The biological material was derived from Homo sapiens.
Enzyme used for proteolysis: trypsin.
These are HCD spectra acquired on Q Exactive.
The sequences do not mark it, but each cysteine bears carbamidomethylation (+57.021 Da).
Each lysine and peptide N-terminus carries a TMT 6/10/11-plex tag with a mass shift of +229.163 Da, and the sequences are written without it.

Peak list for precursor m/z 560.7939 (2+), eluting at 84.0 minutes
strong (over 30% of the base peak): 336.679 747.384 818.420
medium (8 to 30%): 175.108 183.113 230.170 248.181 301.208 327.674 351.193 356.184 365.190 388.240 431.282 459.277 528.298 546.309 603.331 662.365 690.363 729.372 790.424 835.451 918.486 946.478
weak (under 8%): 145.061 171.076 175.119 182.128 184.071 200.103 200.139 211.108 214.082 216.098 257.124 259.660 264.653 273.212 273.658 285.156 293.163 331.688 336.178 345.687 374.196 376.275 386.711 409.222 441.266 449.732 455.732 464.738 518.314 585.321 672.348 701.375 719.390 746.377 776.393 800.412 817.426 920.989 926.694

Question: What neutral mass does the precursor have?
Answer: 1119.573 Da. Working: subtract the proton mass 1.00728 from the m/z, then multiply by 2.

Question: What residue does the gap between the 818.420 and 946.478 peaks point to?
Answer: The spacing comes out at 128.058. That corresponds to glutamine (Q), residue mass 128.059.

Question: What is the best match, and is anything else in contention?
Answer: ASASGSGAQVG - 99%

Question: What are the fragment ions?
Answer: 175.108 -> y(2); 301.208 -> b(1); 388.240 -> b(2); 459.277 -> b(3); 546.309 -> b(4); 603.331 -> b(5); 690.363 -> b(6); 747.384 -> b(7); 818.420 -> b(8); 946.478 -> b(9); 285.156 -> y(3)-H2O; 441.266 -> b(3)-H2O; 528.298 -> b(4)-H2O; 585.321 -> b(5)-H2O; 672.348 -> b(6)-H2O; 729.372 -> b(7)-H2O; 800.412 -> b(8)-H2O; 273.212 -> a(1); 431.282 -> a(3); 518.314 -> a(4); 662.365 -> a(6); 719.390 -> a(7); 790.424 -> a(8); 918.486 -> a(9); 145.061 -> int. SG; 200.103 -> int. AQ; 216.098 -> int. ASG; 257.124 -> int. GAQ; 230.170 -> whole tag

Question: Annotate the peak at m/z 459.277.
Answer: The identity of the m/z 459.277 peak is b(3): the first 3 residues (ASA), charge 1+.

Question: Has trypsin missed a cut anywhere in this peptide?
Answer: None present.

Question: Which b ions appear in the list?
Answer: b1, b2, b3, b4, b5, b6, b7, b8 and b9.